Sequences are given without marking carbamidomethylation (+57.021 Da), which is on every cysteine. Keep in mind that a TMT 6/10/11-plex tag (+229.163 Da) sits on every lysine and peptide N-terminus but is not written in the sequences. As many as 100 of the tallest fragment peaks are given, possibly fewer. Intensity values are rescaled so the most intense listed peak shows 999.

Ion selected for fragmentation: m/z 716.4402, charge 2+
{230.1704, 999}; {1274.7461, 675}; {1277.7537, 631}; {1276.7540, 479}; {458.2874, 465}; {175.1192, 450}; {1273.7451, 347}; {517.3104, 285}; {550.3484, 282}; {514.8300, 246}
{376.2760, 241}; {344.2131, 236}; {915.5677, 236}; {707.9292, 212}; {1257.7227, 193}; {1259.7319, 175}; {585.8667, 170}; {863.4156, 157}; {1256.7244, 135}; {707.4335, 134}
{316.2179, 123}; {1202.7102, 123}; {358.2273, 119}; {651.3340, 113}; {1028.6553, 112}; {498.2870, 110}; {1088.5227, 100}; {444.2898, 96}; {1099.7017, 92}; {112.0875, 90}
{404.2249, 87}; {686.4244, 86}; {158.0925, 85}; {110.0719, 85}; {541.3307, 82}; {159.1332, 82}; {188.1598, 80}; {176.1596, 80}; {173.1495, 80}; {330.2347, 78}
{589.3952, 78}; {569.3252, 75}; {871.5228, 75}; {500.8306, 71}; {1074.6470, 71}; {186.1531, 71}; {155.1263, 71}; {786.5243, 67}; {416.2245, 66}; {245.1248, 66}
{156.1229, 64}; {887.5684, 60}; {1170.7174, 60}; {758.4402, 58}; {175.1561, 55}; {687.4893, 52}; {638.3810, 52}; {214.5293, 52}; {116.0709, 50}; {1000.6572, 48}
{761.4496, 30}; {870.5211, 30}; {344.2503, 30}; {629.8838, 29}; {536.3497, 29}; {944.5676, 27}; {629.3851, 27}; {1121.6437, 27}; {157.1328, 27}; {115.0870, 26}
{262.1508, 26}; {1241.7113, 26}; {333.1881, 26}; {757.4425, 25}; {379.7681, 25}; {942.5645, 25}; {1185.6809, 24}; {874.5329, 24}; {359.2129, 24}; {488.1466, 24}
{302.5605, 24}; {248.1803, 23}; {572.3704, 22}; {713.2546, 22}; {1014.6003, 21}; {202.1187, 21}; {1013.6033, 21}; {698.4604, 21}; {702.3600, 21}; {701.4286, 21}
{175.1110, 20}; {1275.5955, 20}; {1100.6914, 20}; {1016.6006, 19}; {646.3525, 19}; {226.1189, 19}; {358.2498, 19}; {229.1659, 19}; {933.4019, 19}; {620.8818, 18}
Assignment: QKAEIAASR - very high
Modifications: only the fixed ones; Precursor error: +3.3 ppm; Intensity explained: 43%; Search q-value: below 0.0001; Observed mass: 1430.866 Da
Peak labels: {"112.0875": "Imm-R-NH3", "158.0925": "y1-NH3+", "175.1192": "y1+", "230.1704": "whole tag", "245.1248": "y2-NH3+", "262.1508": "y2+", "330.2347": "a1+", "333.1881": "y3+", "358.2273": "b1+", "404.2249": "y4+", "458.2874": "b4++", "514.8300": "b5++", "517.3104": "y5+", "550.3484": "b6++", "585.8667": "b7++", "629.3851": "b8++", "629.8838": "b8++ M+1", "646.3525": "y6+", "687.4893": "a2+", "698.4604": "b2-NH3+", "707.4335": "precursor-H2O++", "707.9292": "precursor-NH3++", "786.5243": "b3+", "887.5684": "a4+", "915.5677": "b4+", "1000.6572": "a5+", "1028.6553": "b5+", "1074.6470": "y8+", "1170.7174": "b7+"}

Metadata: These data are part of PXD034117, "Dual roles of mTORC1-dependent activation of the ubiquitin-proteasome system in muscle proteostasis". The origin of the sample is Mus musculus. Conditions of this sample: material: skeletal muscle. The proteins had been digested by trypsin. Acquired on Q Exactive HF.